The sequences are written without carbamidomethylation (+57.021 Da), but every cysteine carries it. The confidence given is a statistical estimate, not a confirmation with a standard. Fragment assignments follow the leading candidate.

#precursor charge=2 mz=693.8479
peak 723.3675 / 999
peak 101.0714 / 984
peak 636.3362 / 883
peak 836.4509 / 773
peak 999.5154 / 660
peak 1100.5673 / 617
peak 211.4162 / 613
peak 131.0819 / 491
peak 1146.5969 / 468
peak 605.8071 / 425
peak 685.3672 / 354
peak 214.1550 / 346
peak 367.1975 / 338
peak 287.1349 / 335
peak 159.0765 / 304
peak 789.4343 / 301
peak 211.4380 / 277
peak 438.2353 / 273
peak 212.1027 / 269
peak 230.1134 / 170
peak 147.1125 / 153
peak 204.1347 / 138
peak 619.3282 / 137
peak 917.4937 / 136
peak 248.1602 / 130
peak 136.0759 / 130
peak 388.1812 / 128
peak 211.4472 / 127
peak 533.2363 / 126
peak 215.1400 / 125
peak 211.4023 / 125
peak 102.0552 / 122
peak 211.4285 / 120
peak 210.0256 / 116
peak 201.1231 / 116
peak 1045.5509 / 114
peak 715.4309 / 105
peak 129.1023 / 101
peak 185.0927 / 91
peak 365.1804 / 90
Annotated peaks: 147.11 is y1+ | 204.13 is y2+ | 367.20 is y3+ | 438.24 is y4+ | 636.34 is y6+ | 723.37 is y7+ | 836.45 is y8+ | 999.52 is y9+ | 1100.57 is y10+ | 159.08 is b2+ | 287.13 is b3+ | 388.18 is b4+ | 129.10 is y1-H2O+ | 605.81 is y11-H2O++ | 533.24 is b5-H2O+ | 131.08 is a2+ | 185.09 is internal-SP | 201.12 is internal-LS | 212.10 is internal-QT-H2O | 230.11 is internal-QT | 101.07 is imm. Q | 136.08 is imm. Y
Best candidate: SAQTYLSPTAYGK
Confidence: 0.99
Lower-ranked matches: none close
Modifications: none
Calculated monoisotopic mass: 1385.6827 Da
Mass error: -1.0 ppm
Backbone bonds with an ion: 10 of 12
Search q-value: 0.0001
Protein: Processing protease (sll0055, Q55159)
Position in protein: 408-420
Measured neutral mass: 1385.681 Da
Probably co-isolated: QLTGAQAVELETK [z=2] - 248.16 is y2+ | 619.33 is y5+ | 789.43 is y7+ | 917.49 is y8+ | 1045.55 is y10+ | 1146.60 is y11+

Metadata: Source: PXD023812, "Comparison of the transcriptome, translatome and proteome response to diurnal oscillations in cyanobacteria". Sample species: Synechocystis sp. PCC 6803 substr. GT-I. Conditions of this sample: strain: PCC 6803 substrain GT-I; material: cells; medium: BG-11; setting: turbidostat photobioreactor, artificial day-night light regime, 7% CO2. The proteins were cleaved with trypsin. Acquired on Q Exactive HF with HCD.